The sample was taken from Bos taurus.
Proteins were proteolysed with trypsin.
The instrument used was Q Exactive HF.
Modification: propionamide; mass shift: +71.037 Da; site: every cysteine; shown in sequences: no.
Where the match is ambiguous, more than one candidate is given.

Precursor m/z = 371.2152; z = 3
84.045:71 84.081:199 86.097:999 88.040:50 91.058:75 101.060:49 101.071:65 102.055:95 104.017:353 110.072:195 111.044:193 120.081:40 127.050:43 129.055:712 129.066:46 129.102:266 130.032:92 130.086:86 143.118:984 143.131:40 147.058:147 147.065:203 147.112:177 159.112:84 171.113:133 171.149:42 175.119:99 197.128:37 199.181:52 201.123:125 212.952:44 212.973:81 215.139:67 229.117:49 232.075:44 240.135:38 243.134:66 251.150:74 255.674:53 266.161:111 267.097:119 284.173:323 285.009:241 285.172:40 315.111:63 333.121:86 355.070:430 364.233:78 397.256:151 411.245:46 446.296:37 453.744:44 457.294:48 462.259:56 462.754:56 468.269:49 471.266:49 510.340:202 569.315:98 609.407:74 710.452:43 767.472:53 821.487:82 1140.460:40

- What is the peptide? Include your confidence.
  {"GLCGTVLIHK": "very strong, 99%"}

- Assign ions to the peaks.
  {"86.10": "imm L/I", "143.12": "a2", "284.17": "y2", "129.10": "y1-H2O", "510.34": "y4", "84.08": "imm K-NH3", "110.07": "imm H", "147.11": "y1", "397.26": "y3", "171.11": "b2", "201.12": "internal-TV", "266.16": "y2-H2O", "130.09": "y1-NH3", "333.12": "internal-CGT", "364.23": "internal-LIH", "251.15": "internal-IH", "609.41": "y5", "315.11": "internal-CGT-H2O", "462.26": "y8-H2O(2+)", "462.75": "y8-NH3(2+)", "767.47": "y7", "255.67": "y4(2+)", "471.27": "y8(2+)", "232.08": "internal-CG", "710.45": "y6"}

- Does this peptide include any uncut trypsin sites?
  None.

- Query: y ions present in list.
  y1, y2, y3, y4, y5, y6, y7 and y8.